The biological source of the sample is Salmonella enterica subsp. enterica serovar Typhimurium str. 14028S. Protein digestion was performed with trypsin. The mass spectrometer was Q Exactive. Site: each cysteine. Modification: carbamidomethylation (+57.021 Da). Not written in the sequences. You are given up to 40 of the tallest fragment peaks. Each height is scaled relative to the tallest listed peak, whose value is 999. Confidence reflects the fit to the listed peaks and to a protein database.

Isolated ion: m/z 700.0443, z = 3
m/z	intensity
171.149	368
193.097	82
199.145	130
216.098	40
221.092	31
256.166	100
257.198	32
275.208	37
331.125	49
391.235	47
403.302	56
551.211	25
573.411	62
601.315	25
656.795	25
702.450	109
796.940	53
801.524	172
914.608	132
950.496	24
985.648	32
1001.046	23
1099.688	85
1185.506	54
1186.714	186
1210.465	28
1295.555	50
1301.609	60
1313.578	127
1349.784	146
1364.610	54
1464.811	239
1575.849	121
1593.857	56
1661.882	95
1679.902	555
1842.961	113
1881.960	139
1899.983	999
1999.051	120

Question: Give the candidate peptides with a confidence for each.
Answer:
1. VVGYSQDYSNAIVEAVKKK (0.99)

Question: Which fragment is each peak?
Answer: 171.15 (a2), 193.10 (internal GY-CO), 199.15 (b2), 216.10 (internal SQ), 221.09 (internal GY), 256.17 (b3), 257.20 (y2-H2O), 275.21 (y2), 331.13 (internal SQD), 403.30 (y3), 573.41 (y5), 702.45 (y6), 796.94 (y14++), 801.52 (y7), 914.61 (y8), 950.50 (y17++), 985.65 (y9), 1099.69 (y10), 1186.71 (y11), 1349.78 (y12), 1464.81 (y13), 1575.85 (y14-NH3), 1661.88 (y15-H2O), 1679.90 (y15), 1842.96 (y16), 1881.96 (y17-H2O), 1899.98 (y17), 1999.05 (y18)

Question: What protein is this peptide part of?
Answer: Glutamate/aspartate import solute-binding protein (gltI, Q9ZF60, Salmonella typhimurium), residues 62 to 80; number of other genes with the same peptide: 17.